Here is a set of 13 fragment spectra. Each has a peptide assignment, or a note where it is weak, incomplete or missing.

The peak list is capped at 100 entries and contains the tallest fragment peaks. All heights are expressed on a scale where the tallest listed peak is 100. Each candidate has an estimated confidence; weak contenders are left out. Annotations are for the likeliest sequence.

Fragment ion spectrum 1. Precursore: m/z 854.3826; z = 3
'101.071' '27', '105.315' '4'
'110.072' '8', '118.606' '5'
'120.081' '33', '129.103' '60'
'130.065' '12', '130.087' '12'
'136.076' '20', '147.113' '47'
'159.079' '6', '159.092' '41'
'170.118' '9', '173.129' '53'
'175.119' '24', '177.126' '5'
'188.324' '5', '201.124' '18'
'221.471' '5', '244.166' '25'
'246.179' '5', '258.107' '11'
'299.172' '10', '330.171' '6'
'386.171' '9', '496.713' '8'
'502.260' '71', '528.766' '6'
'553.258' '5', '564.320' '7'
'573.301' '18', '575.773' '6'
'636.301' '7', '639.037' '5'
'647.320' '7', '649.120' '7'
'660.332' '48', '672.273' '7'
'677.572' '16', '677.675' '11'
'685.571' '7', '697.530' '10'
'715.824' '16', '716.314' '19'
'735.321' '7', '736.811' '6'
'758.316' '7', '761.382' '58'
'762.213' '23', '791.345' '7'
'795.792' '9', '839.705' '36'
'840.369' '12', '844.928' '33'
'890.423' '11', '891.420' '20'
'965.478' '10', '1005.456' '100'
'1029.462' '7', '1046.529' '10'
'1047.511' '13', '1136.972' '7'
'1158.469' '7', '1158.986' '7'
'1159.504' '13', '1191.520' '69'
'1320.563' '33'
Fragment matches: 147.113 = y1 +K | 246.179 = y2 +V | 564.320 = y5 +GFN | 1046.529 = y10 | 201.124 = b2 +SI | 330.171 = b3 +E | 735.321 = b6 +MHH | 496.713 = b8²⁺ +EQ | 553.258 = b9²⁺ +L | 672.273 = b11²⁺ +AE[Cation:Ca] | 758.316 = b13²⁺ +AT | 1158.469 = b21²⁺ | 129.103 = y1-H2O | 130.087 = y1-NH3 | 1159.504 = b10-NH3 | 173.129 = a2 | 386.171 = internal-GDNV | 101.071 = immonium Q | 110.072 = immonium H | 120.081 = immonium F
Assignment: SIEMHHEQLAEATPGDNVGFNVK plus a calcium ion in place of two protons (+37.947 Da), site not determined
Reliability: toss-up
Also possible: nothing close

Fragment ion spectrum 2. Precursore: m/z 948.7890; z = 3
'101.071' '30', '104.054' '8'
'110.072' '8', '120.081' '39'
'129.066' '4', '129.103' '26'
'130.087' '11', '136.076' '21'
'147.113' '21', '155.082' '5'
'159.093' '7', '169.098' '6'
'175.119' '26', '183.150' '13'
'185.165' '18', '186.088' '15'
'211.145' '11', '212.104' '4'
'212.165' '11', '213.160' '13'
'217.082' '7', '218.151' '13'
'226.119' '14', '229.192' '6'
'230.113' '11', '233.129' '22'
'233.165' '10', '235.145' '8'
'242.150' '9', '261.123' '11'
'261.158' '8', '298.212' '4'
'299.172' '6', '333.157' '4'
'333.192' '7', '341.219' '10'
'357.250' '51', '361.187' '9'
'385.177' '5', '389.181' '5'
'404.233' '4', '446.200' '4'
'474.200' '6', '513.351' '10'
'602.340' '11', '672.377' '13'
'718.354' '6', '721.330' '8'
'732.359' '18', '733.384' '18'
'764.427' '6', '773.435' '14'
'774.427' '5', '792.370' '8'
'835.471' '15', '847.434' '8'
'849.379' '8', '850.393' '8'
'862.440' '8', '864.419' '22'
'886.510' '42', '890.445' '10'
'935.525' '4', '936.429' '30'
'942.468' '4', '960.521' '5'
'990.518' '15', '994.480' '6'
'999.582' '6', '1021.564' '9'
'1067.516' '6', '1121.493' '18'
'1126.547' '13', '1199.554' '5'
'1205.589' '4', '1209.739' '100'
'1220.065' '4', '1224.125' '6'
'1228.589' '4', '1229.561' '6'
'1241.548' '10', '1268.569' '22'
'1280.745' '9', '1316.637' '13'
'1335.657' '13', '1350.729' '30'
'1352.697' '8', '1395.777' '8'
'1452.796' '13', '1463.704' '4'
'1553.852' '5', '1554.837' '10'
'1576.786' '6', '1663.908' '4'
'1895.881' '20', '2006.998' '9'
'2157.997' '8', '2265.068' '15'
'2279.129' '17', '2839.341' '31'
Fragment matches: 147.113 = y1 +K | 218.151 = y2 +A | 721.330 = y6 | 792.370 = y7 +A | 849.379 = y8 +G | 936.429 = y9 +S | 1121.493 = y11 +GQ | 1268.569 = y12 +F | 2157.997 = y19 | 1228.589 = y22²⁺ +GQI | 129.066 = b2 +AG | 226.119 = b3 +P | 389.181 = b4 +Y | 446.200 = b5 +G | 990.518 = b9 | 1316.637 = b12 +PDN | 1463.704 = b13 +F | 732.359 = b13²⁺ | 1576.786 = b14 +I | 862.440 = b15²⁺ +F | 129.103 = y1-H2O | 130.087 = y1-NH3 | 1220.065 = y22-NH3²⁺ | 101.071 = a2 | 361.187 = a4 | 186.088 = internal-GAG | 299.172 = internal-GQI | 333.157 = internal-FGQ | 474.200 = internal-PDNF | 120.081 = immonium F | 136.076 = immonium Y | 159.093 = immonium W
Assignment: AGPYGQIFRPDNFIFGQSGAGNNW[Dioxidation]AK
Reliability: likely
Also possible: nothing close

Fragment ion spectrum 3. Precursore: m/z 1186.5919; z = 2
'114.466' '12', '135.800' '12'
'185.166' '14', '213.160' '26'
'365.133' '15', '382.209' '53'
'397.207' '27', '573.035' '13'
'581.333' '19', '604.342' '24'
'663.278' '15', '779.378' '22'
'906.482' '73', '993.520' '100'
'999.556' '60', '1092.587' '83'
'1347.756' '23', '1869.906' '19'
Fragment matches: 397.207 = y3 +SYK | 581.333 = y5 +AL | 906.482 = y8 +PVE | 993.520 = y9 +S | 1092.587 = y10 +V | 1347.756 = y13 +AAI | 1869.906 = y18 | 213.160 = b2 +VL | 185.166 = a2
Assignment: VLEC[Carbamidomethyl]FGC[Carbamidomethyl]GTAAIVSPVEALSYK isolated at M+1
Reliability: very likely
Also possible: nothing close

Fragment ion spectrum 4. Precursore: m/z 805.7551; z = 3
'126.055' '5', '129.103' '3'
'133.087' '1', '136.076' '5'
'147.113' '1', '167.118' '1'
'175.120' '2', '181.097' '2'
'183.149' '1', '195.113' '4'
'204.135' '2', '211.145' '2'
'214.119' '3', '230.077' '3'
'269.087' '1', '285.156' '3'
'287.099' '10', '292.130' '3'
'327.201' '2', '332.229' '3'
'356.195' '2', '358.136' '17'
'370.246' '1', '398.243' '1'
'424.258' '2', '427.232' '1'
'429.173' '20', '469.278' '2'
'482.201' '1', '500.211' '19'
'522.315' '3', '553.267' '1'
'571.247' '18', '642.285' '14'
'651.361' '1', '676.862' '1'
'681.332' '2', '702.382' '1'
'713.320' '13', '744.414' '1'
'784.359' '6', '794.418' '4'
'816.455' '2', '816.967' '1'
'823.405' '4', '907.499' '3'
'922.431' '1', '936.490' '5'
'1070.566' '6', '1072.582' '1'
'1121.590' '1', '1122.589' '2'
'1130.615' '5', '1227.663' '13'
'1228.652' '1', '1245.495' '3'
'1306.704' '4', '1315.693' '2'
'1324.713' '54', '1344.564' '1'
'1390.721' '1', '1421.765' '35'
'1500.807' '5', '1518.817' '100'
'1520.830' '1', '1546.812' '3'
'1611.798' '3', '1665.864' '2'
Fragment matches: 147.113 = y1 +K | 204.135 = y2 +G | 332.229 = y3 +K | 1130.615 = y10 | 1227.663 = y11 +P | 1324.713 = y12 +P | 1421.765 = y13 +P | 1518.817 = y14 +P | 816.455 = y15²⁺ +L | 230.077 = b3 +[Formyl]-SGG | 287.099 = b4 +G | 358.136 = b5 +A | 429.173 = b6 +A | 500.211 = b7 +A | 571.247 = b8 +A | 642.285 = b9 +A | 713.320 = b10 +A | 784.359 = b11 +A | 129.103 = y1-H2O | 1306.704 = y12-H2O | 702.382 = y13-H2O²⁺ | 1500.807 = y14-H2O | 269.087 = b4-H2O | 482.201 = b7-H2O | 167.118 = internal-PP-CO | 183.149 = internal-LP-CO | 195.113 = internal-PP | 211.145 = internal-LP | 214.119 = internal-AAA | 285.156 = internal-AAAA | 327.201 = internal-AAAL
Assignment: [Formyl]-SGGGAAAAAAALPPPPPISEEKDKGK
Reliability: very likely
Also possible: nothing close

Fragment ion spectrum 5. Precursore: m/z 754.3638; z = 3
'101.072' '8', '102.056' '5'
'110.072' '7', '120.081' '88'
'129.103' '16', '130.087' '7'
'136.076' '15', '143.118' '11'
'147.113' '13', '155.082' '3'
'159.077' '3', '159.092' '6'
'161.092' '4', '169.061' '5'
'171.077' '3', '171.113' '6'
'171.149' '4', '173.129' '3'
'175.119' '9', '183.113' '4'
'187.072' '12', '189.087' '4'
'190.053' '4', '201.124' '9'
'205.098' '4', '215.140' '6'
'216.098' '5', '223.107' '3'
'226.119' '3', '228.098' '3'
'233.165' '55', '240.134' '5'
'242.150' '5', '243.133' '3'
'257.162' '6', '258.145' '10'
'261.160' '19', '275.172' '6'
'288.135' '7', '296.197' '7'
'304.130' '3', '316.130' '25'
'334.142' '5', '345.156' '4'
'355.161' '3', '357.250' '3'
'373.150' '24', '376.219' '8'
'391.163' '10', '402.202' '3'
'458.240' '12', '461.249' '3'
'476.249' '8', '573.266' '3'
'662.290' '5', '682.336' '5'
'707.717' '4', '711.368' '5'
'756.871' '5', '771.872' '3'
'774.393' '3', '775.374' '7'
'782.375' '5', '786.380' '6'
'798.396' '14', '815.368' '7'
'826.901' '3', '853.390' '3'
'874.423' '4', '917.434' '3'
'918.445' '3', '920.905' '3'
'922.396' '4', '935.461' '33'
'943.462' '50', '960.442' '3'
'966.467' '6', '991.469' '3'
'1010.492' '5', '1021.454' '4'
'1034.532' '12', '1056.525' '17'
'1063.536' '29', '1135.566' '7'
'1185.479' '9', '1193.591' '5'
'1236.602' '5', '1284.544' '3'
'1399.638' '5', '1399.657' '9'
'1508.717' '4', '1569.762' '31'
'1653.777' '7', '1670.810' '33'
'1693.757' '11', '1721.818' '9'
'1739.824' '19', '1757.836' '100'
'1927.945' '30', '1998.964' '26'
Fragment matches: 147.113 = y1 +K | 275.172 = y2 +Q | 376.219 = y3 +T | 711.368 = y6 +YTA | 798.396 = y7 +S | 935.461 = y8 +H | 1034.532 = y9 +V | 1135.566 = y10 +T | 1399.657 = y12 +M[Dioxidation]T | 756.871 = y13²⁺ +L | 1569.762 = y14 +G | 1670.810 = y15 +T | 1757.836 = y16 +S | 1927.945 = y18 +GI | 187.072 = b2 +EG | 334.142 = b3 +F | 391.163 = b4 +G | 129.103 = y1-H2O | 130.087 = y1-NH3 | 257.162 = y2-H2O | 258.145 = y2-NH3 | 918.445 = y8-NH3 | 1653.777 = y15-NH3 | 826.901 = y15-H2O²⁺ | 1739.824 = y16-H2O | 169.061 = b2-H2O | 316.130 = b3-H2O | 373.150 = b4-H2O | 573.266 = b6-H2O | 102.056 = a1 | 159.077 = a2 | 143.118 = internal-GI-CO | 161.092 = internal-ST-CO | 171.077 = internal-ST-H2O | 171.113 = internal-GI | 173.129 = internal-IS-CO | 183.113 = internal-IS-H2O | 189.087 = internal-ST | 201.124 = internal-IS | 205.098 = internal-GF | 402.202 = internal-TATQ | 101.072 = immonium Q | 110.072 = immonium H | 120.081 = immonium F | 136.076 = immonium Y
Assignment: EGFGISTGLM[Dioxidation]TTVHSYTATQK
Reliability: very likely
Also possible: nothing close

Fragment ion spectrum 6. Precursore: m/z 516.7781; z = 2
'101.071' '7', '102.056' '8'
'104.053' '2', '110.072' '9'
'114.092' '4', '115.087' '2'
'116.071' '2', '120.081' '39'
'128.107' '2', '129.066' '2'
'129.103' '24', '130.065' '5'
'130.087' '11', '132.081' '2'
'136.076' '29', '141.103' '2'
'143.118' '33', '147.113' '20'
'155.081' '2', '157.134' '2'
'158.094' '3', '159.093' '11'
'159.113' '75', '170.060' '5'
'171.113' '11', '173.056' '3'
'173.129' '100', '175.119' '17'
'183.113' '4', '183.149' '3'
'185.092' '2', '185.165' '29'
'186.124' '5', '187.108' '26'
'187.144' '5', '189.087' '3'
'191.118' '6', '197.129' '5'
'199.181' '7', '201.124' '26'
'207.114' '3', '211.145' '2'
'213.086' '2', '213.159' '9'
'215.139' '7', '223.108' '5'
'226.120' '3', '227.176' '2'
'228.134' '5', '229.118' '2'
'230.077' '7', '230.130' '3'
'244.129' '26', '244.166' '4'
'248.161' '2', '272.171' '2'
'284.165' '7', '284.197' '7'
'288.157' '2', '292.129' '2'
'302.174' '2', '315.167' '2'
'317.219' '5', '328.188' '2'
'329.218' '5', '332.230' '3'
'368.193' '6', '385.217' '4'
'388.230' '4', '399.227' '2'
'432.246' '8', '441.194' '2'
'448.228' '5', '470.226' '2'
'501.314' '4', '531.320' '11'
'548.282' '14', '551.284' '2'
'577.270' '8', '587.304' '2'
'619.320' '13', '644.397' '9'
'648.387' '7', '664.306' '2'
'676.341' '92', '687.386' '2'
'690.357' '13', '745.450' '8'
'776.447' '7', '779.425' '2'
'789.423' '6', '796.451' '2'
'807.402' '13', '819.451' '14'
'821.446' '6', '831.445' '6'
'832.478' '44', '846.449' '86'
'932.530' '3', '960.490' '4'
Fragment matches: 175.119 = y1 +R | 385.217 = y3 +LN[Ammonia-loss] | 548.282 = y4 +Y | 619.320 = y5 +A | 676.341 = y6 +G | 789.423 = y7 +I | 846.449 = y8 +G | 187.108 = b2 +SV | 244.129 = b3 +G | 158.094 = y1-NH3 | 368.193 = y3-NH3 | 226.120 = b3-H2O | 159.113 = a2 | 228.134 = internal-GIG | 292.129 = internal-GAY | 136.076 = immonium Y
Assignment: SVGIGAYLN[Ammonia-loss]R
Reliability: likely
Also possible: nothing close

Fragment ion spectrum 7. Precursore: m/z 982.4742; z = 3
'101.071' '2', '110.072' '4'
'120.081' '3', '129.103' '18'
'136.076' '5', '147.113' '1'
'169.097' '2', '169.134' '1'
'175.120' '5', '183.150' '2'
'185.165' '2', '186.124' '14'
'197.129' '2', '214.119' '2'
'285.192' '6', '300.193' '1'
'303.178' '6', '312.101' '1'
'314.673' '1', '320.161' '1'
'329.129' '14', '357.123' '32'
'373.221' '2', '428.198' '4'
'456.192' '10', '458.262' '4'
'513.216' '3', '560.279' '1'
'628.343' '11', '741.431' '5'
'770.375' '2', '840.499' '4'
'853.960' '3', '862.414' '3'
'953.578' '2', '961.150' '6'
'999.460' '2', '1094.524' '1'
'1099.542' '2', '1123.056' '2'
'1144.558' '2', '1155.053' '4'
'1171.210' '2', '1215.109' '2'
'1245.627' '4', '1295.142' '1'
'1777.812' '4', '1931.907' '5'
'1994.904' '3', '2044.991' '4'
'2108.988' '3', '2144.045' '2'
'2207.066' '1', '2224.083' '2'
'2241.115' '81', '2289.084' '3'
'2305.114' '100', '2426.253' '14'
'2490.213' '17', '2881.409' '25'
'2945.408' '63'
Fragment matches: 175.120 = y1 +R | 373.221 = y3 +PT | 2108.988 = y18 | 2305.114 = y20 +PV | 2490.213 = y22 +GK | 1245.627 = y22²⁺ | 1295.142 = y23²⁺ +V | 357.123 = b3 +C[Carbamidomethyl]N[Ammonia-loss]V | 456.192 = b4 +V | 513.216 = b5 +G | 1144.558 = y10-H2O | 1931.907 = y17-CH4SO | 2044.991 = y18-CH4SO | 2241.115 = y20-CH4SO | 329.129 = a3 | 428.198 = a4 | 961.150 = prec-CH4SO³⁺ | 2945.408 = prec | 285.192 = internal-VGK | 101.071 = immonium Q
Assignment: C[Carbamidomethyl]N[Ammonia-loss]VVGKPVIC[Carbamidomethyl]ATQMLESM[Oxidation]TSNPRPTR
Reliability: long shot
Also possible: C[Carbamidomethyl]N[Ammonia-loss]VVGKPVIC[Carbamidomethyl]ATQM[Oxidation]LESMTSNPRPTR [long shot]
The peaks do not settle the modification site.

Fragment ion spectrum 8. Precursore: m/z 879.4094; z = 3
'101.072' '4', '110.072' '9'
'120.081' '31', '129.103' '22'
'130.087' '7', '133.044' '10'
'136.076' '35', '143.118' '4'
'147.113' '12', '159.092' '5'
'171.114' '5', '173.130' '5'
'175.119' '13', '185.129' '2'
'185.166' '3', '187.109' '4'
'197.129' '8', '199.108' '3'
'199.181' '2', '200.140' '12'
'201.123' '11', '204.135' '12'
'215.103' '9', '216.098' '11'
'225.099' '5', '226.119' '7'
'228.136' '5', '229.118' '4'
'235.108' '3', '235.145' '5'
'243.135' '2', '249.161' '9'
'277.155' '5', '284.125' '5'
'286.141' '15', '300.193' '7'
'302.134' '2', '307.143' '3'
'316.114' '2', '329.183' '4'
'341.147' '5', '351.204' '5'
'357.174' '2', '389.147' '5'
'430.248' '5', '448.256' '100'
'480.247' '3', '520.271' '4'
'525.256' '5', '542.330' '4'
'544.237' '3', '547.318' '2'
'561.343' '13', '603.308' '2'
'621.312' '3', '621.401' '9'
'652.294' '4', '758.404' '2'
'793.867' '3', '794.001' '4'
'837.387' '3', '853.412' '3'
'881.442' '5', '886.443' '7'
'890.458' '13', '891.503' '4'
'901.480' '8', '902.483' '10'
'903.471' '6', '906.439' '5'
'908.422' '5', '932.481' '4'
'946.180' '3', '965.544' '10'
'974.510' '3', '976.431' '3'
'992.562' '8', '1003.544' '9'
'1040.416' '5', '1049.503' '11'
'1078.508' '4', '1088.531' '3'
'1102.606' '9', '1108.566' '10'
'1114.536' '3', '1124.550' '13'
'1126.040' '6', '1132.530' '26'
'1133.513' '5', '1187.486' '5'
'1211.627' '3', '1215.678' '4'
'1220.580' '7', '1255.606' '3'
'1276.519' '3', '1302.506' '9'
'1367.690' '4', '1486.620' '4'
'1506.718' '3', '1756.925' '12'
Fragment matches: 147.113 = y1 +K | 520.271 = y5 | 1040.416 = y9 | 1187.486 = y10 +F | 1302.506 = y11 +D | 1486.620 = y13 +AL | 228.136 = b2 +NI | 243.135 = b4²⁺ +KE | 886.443 = b7 +QLC[Carbamidomethyl] | 1049.503 = b8 +Y | 525.256 = b8²⁺ | 129.103 = y1-H2O | 130.087 = y1-NH3 | 201.123 = y2-NH3 | 603.308 = y6-CH4SO | 200.140 = a2 | 101.072 = immonium Q | 120.081 = immonium F | 133.044 = immonium C(cam) | 136.076 = immonium Y
Assignment: NIKEQLC[Carbamidomethyl]YVALDFDEEM[Oxidation]TNSAK isolated at M+2
Reliability: very likely
Also possible: nothing close

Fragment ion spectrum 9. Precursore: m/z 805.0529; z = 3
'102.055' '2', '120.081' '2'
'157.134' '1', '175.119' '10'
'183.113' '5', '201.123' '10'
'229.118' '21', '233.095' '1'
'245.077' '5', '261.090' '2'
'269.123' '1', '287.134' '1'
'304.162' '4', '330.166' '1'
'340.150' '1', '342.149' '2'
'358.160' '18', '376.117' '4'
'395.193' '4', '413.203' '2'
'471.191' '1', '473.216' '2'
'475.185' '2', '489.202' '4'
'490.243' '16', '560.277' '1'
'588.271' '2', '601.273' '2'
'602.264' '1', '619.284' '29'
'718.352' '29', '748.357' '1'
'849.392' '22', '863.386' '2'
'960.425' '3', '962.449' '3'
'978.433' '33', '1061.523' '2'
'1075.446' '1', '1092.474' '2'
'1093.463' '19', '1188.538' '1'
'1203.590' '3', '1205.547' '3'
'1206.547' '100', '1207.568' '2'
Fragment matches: 175.119 = y1 +R | 304.162 = y2 +E | 748.357 = y6 | 863.386 = y7 +D | 962.449 = y8 +V | 1061.523 = y9 +V | 1092.474 = b9 | 287.134 = y2-NH3 | 473.216 = y8-NH3²⁺ | 1075.446 = b9-NH3 | 1188.538 = b10-NH3 | 102.055 = immonium E | 120.081 = immonium F
Assignment: HYYQNTN[Deamidated]GIIFVVDSNDKER
Reliability: toss-up
Also possible: HYYQN[Deamidated]TNGIIFVVDSNDKER [long shot]; HYYQ[Deamidated]NTNGIIFVVDSNDKER [long shot]
The peaks do not settle the modification site.

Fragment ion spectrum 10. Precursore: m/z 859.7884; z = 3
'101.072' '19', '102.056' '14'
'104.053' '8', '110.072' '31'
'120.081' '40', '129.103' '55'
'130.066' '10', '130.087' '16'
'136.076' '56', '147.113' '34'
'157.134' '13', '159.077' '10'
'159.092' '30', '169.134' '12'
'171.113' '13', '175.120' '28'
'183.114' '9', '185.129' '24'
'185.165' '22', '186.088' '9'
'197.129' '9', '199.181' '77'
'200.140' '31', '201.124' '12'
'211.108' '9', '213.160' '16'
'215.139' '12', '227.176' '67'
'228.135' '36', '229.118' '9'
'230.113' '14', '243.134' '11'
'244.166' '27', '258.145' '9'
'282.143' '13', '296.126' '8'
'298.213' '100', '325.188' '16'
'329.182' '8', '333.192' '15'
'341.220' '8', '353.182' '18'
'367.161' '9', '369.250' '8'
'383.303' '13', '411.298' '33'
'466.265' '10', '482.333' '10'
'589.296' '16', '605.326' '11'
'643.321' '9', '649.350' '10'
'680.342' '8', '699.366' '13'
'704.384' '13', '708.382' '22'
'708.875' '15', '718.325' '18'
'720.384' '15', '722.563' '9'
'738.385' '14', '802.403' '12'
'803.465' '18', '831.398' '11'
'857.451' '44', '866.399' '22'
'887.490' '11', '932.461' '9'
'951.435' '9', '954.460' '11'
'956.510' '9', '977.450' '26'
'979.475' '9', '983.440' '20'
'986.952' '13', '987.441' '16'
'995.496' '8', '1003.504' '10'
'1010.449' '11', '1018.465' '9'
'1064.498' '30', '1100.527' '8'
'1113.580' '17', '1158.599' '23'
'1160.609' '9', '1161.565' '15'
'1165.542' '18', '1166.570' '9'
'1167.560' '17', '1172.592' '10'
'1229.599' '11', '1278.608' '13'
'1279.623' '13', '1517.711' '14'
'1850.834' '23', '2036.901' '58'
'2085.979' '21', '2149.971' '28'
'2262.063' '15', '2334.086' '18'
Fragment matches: 147.113 = y1 +K | 649.350 = y6 | 720.384 = y7 +A | 857.451 = y8 +H | 956.510 = y9 +V | 1158.599 = y11 +TT | 213.160 = b2 +VL | 887.490 = b8 | 708.875 = b13²⁺ | 129.103 = y1-H2O | 130.087 = y1-NH3 | 258.145 = y2-NH3 | 1172.592 = y22-H2O²⁺ | 699.366 = b6-H2O | 185.165 = a2 | 101.072 = immonium Q | 102.056 = immonium E | 104.053 = immonium M | 110.072 = immonium H | 120.081 = immonium F
Assignment: VLNDKFGIVEGLMTTVHATTATQK isolated at M+3
Reliability: very likely
Also possible: nothing close

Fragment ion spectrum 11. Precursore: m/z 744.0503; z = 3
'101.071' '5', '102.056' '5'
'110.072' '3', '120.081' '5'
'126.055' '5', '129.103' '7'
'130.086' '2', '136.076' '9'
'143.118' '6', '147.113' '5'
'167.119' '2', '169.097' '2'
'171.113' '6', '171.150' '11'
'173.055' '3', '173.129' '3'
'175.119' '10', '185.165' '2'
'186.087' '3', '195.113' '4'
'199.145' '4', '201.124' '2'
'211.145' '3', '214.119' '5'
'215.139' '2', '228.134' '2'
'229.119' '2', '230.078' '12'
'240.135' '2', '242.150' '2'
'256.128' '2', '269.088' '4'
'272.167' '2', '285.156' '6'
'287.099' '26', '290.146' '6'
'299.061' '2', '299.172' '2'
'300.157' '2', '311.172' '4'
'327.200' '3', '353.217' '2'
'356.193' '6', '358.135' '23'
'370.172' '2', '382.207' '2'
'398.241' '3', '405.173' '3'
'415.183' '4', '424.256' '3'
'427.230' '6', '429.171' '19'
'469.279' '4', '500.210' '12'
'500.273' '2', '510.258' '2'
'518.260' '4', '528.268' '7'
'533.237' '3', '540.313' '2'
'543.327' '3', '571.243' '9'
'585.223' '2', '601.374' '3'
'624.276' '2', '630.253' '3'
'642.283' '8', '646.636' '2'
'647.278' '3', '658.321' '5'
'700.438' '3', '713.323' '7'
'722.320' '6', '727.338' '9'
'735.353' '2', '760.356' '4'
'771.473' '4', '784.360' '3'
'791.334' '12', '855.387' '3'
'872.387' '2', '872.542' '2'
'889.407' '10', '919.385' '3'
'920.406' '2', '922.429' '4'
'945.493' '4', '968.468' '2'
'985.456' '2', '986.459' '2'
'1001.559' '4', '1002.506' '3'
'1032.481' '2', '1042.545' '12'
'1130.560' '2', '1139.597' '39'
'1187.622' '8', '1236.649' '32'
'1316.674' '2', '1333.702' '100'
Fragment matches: 147.113 = y1 +K | 735.353 = y6 | 945.493 = y8 +PI | 1042.545 = y9 +P | 1139.597 = y10 +P | 1236.649 = y11 +P | 1333.702 = y12 +P | 173.055 = b2 +[Formyl]-SG | 230.078 = b3 +G | 287.099 = b4 +G | 358.135 = b5 +A | 429.171 = b6 +A | 500.210 = b7 +A | 571.243 = b8 +A | 642.283 = b9 +A | 713.323 = b10 +A | 784.360 = b11 +A | 129.103 = y1-H2O | 130.086 = y1-NH3 | 1316.674 = y12-NH3 | 269.088 = b4-H2O | 624.276 = b9-H2O | 167.119 = internal-PP-CO | 173.129 = internal-IS-CO | 186.087 = internal-GGA | 195.113 = internal-PP | 201.124 = internal-IS | 211.145 = internal-LP | 214.119 = internal-AAA | 285.156 = internal-AAAA | 353.217 = internal-AALP | 102.056 = immonium E
Assignment: [Formyl]-SGGGAAAAAAALPPPPPISEEKDK
Reliability: very likely
Also possible: nothing close

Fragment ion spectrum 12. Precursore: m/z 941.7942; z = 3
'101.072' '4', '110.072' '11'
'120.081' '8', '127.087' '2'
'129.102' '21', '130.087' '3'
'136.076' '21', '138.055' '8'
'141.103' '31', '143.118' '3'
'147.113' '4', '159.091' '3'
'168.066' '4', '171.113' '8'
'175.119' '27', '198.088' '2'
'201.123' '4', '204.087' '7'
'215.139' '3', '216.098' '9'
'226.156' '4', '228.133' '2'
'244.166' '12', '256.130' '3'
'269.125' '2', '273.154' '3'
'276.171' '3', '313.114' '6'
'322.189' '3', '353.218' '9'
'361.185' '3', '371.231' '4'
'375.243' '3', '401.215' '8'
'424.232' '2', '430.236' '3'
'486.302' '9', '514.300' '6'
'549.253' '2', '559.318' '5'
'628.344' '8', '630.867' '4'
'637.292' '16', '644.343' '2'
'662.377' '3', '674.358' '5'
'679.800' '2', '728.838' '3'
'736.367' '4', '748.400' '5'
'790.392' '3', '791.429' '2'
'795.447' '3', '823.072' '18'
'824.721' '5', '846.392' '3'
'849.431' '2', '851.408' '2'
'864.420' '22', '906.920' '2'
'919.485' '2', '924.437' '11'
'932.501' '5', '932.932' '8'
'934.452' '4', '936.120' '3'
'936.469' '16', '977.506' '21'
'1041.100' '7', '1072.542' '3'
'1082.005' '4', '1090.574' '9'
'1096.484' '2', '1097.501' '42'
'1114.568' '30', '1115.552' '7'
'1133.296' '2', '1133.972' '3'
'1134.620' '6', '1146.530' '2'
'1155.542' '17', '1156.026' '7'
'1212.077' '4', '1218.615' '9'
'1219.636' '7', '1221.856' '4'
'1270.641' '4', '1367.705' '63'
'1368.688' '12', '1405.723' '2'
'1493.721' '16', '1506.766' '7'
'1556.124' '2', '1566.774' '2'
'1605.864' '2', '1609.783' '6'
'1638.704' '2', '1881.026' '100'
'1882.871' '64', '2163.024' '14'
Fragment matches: 175.119 = y1 +R | 361.185 = y3 +GE | 637.292 = y5 +FE | 736.367 = y6 +V | 864.420 = y7 +Q | 977.506 = y8 +I | 1114.568 = y9 +H | 1270.641 = y11 +GV | 1367.705 = y12 +P | 1609.783 = y14 +NQ | 2163.024 = y19 | 1082.005 = y19²⁺ | 1155.542 = y20²⁺ +F | 1212.077 = y21²⁺ +I | 273.154 = b2 +K[Carbamidomethyl]S | 401.215 = b3 +Q | 514.300 = b4 +I | 748.400 = b6 +FS | 849.431 = b7 +T | 728.838 = b12²⁺ | 1146.530 = y20-H2O²⁺ | 256.130 = b2-NH3 | 644.343 = b5-NH3 | 846.392 = b15-H2O²⁺ | 486.302 = a4 | 936.120 = prec-NH3³⁺ | 101.072 = immonium Q | 110.072 = immonium H | 120.081 = immonium F | 136.076 = immonium Y
Assignment: K[Carbamidomethyl]SQIFSTYSDNQPGVHIQVFEGER
Reliability: toss-up
Also possible: [Carbamidomethyl]-KSQIFSTYSDNQPGVHIQVFEGER [long shot]
The peaks do not settle the modification site.

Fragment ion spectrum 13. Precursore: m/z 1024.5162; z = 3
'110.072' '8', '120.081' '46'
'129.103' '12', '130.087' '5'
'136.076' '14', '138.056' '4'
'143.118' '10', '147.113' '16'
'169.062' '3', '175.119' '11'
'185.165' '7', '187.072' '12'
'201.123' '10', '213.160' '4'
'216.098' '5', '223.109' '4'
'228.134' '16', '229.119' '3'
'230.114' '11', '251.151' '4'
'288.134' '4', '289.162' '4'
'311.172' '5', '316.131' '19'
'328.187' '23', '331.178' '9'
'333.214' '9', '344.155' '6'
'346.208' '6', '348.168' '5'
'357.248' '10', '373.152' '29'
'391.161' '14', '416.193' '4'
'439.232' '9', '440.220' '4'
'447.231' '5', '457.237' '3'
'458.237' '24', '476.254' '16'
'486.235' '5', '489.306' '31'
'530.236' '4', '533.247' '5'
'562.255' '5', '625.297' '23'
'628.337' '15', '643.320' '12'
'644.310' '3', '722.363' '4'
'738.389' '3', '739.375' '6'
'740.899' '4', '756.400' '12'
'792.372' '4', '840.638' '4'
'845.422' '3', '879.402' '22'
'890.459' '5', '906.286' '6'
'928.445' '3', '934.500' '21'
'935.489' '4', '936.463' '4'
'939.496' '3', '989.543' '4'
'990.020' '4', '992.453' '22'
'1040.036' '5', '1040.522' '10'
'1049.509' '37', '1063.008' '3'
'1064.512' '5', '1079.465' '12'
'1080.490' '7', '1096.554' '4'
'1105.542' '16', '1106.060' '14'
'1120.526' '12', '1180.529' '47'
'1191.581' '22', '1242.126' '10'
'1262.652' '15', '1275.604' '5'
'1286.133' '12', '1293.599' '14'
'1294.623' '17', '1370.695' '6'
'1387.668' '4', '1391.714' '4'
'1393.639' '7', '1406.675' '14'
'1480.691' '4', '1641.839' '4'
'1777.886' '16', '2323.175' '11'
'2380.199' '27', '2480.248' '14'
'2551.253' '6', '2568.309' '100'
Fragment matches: no ion series assigned
Assignment: no peptide assigned

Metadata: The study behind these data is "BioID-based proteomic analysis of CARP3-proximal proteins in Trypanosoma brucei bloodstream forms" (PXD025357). Material from Trypanosoma brucei was analysed. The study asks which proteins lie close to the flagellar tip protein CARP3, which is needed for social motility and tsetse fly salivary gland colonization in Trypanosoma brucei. BioID streptavidin enrichment; short SDS-PAGE single band, reduction, alkylation, in-gel trypsin digest; nanoLC C18 108 min gradient on Q Exactive, positive mode, top-12 data-dependent HCD. The sample was digested using trypsin. Acquisition instrument: Q Exactive. Where isotope peaks gave a fragment's charge, it was converted to its singly charged m/z.